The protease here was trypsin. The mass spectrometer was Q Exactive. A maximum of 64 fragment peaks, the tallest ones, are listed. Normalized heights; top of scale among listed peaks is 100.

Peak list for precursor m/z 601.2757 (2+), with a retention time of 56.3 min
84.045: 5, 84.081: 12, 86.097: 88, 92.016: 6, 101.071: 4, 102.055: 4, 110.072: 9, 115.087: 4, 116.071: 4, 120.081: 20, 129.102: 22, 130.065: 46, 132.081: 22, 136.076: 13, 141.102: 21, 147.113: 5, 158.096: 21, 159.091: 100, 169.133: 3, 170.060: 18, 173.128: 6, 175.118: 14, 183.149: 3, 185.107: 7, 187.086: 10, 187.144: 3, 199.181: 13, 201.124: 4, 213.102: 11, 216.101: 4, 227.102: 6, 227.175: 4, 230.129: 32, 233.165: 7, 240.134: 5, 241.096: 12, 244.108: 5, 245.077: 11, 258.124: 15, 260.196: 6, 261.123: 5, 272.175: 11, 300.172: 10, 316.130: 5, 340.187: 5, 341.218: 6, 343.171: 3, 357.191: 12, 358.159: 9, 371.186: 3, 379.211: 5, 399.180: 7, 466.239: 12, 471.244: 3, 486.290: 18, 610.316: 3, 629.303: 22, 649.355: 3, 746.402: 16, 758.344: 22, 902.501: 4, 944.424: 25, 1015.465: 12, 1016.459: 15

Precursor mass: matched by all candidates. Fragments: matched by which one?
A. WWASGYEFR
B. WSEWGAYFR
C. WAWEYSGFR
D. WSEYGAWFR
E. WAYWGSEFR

Answer: C

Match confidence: confident
Matched peaks:
imm E-18	84.045
imm E	102.055
imm F	120.081
imm Y	136.076
imm W	159.091
y1	175.118
a2	230.129
b2	258.124
y3	379.211
y4	466.239
y5	629.303
y6	758.344
y7	944.424
y8	1015.465